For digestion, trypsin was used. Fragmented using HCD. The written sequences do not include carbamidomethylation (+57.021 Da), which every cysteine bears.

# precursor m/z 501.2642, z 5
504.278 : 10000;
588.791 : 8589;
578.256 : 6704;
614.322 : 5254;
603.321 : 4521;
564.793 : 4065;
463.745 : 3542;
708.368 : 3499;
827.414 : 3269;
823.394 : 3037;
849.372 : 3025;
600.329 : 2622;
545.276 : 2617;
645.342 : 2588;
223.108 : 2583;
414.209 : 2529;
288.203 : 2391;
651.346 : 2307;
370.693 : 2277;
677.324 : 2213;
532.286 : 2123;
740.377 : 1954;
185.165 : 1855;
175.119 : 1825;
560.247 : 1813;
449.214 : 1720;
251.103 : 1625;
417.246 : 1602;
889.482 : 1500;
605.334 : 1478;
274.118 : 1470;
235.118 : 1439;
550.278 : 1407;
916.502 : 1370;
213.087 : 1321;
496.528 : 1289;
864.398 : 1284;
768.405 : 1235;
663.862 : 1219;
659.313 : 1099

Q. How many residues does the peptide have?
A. Its length is 22 residues.

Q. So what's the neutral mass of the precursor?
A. Multiplying (m/z − 1.00728) by 5 gives a neutral mass of 2501.285 Da.

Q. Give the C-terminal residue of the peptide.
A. That is arginine (R).

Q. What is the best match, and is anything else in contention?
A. KHGITELHPDVVSYVSHATQQR (99%)

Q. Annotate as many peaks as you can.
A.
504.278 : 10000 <?>;
588.791 : 8589 <y10^2+>;
578.256 : 6704 <?>;
614.322 : 5254 <b11^2+>;
603.321 : 4521 <y5>;
564.793 : 4065 <b10^2+>;
463.745 : 3542 <y8^2+>;
708.368 : 3499 <?>;
827.414 : 3269 <y7>;
823.394 : 3037 <?>;
849.372 : 3025 <?>;
600.329 : 2622 <?>;
545.276 : 2617 <y9^2+>;
645.342 : 2588 <?>;
223.108 : 2583 <SY-28 internal>;
414.209 : 2529 <y7^2+>;
288.203 : 2391 <?>;
651.346 : 2307 <?>;
370.693 : 2277 <y6^2+>;
677.324 : 2213 <?>;
532.286 : 2123 <y4>;
740.377 : 1954 <y6>;
185.165 : 1855 <?>;
175.119 : 1825 <y1>;
560.247 : 1813 <?>;
449.214 : 1720 <HPDV internal>;
251.103 : 1625 <SY internal>;
417.246 : 1602 <?>;
889.482 : 1500 <?>;
605.334 : 1478 <?>;
274.118 : 1470 <?>;
235.118 : 1439 <HP internal>;
550.278 : 1407 <?>;
916.502 : 1370 <b8>;
213.087 : 1321 <PD internal>;
496.528 : 1289 <?>;
864.398 : 1284 <?>;
768.405 : 1235 <?>;
663.862 : 1219 <b12^2+>;
659.313 : 1099 <?>

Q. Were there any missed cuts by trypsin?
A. Yes: after K1 (1 in all).

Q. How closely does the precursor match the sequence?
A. Expected m/z 501.2628; deviation +2.8 ppm.

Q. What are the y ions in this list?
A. y1, y4, y5, y6, y7, y8, y9 and y10.